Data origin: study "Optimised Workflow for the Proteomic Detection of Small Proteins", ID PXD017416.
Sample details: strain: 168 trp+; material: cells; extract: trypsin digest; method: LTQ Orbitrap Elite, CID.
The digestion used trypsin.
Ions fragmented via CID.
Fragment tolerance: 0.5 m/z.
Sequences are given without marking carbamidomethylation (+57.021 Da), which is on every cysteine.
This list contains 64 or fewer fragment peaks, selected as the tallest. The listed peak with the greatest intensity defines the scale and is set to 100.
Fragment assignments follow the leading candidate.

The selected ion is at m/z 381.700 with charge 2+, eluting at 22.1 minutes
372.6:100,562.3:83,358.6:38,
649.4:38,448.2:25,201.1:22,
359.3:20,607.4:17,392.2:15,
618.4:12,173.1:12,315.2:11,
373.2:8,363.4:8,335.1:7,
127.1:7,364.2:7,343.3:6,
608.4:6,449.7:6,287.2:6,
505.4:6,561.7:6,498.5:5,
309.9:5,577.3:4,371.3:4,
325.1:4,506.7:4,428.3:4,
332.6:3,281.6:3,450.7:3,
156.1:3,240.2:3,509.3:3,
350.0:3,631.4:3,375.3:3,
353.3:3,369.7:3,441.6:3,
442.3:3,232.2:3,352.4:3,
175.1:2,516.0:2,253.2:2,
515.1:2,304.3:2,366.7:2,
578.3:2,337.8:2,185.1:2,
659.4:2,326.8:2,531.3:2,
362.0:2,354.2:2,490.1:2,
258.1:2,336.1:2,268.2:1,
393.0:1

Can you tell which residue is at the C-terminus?
Arginine (R).

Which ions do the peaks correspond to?
parent-H2O(2+) (372.6); y5 (562.3); y6 (649.4); b2 (201.1); y3 (392.2); a2 (173.1); b4 (371.3); b3-H2O (240.2); y6-H2O (631.4); b4-H2O (353.3); y2 (232.2); y1 (175.1); b5 (531.3); y3+i (393.0)

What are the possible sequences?
ISGLCGR (0.99)

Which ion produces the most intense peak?
Assignment for m/z 372.6: parent-H2O(2+), i.e. the whole peptide after loss of water.

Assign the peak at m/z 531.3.
m/z 531.3 = b5; the first 5 residues (ISGLC), charge 1+.